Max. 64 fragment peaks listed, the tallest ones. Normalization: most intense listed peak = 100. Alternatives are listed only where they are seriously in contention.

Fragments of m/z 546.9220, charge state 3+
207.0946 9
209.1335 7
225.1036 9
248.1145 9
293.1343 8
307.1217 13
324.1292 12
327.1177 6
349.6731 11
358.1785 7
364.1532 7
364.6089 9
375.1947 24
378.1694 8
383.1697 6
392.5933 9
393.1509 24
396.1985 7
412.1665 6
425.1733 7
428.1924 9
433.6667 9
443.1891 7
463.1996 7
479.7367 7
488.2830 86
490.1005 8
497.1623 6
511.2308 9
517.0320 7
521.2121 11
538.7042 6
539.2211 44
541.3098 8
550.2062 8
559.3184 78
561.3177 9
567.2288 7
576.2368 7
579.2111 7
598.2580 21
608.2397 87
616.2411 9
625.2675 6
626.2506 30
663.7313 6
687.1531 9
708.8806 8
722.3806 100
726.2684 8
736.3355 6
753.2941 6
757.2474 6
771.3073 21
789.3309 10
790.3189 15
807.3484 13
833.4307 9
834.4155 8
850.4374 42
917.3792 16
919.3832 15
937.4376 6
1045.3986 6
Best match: DAHSQSYQYALAER
Est. probability: 0.99
Modified residues: none
Formula: C70H103N21O25
Calculated mass: 1637.7434 Da
Mass error: +0.5 ppm
Explained intensity: 64%
Peak assignments:
y6	722.38
b6-H2O	608.24
y4	488.28
y5	559.32
b5	539.22
y7	850.44
b6	626.25
y3	375.19
b4-H2O	393.15
b7-H2O	771.31
a6	598.26
b8	917.38
b3	324.13
b5-H2O	521.21
b7	789.33
y7-NH3	833.43
y5-H2O	541.31
y3-NH3	358.18
b10^2	576.24
b10-H2O^2	567.23

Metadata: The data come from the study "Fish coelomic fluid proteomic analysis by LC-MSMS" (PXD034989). Proteins were subjected to digestion with trypsin. Mass spectrometer used: timsTOF Pro.